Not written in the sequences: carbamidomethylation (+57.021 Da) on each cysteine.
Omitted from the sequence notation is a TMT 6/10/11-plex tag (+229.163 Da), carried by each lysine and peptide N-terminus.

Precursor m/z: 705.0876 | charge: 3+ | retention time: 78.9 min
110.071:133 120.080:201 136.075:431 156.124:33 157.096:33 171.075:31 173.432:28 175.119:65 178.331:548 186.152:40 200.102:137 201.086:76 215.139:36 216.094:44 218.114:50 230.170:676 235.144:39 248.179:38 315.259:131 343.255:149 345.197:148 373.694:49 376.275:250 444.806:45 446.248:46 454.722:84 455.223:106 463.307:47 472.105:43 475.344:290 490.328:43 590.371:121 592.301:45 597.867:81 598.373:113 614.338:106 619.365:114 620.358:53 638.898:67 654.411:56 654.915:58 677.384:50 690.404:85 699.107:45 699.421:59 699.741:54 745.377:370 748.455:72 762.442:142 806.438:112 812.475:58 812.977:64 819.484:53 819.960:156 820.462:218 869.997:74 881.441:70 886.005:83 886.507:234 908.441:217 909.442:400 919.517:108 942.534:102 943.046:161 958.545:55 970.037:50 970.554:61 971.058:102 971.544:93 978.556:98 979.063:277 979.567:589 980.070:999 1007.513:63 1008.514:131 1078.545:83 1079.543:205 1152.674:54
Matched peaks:
230.17: cleaved tag
475.34: y2+
376.28: y1+
820.46: b10++ M+1
120.08: imm F
819.96: b10++
343.26: b1+
762.44: b9++
315.26: a1+
590.37: y3+
619.37: b3+
598.37: b6++ M+1
806.44: y5+
690.40: b4+
886.01: y11++
597.87: b6++
638.90: y7++
812.98: y10++ M+1
654.92: b7++ M+1
812.48: y10++
654.41: b7++
490.33: b2+
Interpretation: IFEAFKLTDDVK (confidence 0.99)
PTMs: only the fixed ones | Chemical formula: C91[13C]12H164N17[15N]3O26 | Mass error: -1.4 ppm | Bond coverage: 10 of 11 | Protein: Splicing factor 3B subunit 2 (SF3B2, Q13435) | Residues: 389-400 | Organism: Homo sapiens | Order not shown by the fragments: T8-D9

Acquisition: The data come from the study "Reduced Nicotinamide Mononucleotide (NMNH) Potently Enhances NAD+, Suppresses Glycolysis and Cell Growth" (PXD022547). Biological source: Homo sapiens. Conditions of this sample: material: cultured cells. Peptides were produced with trypsin as the protease. The instrument in this experiment was Orbitrap Fusion Lumos; ions were fragmented by HCD.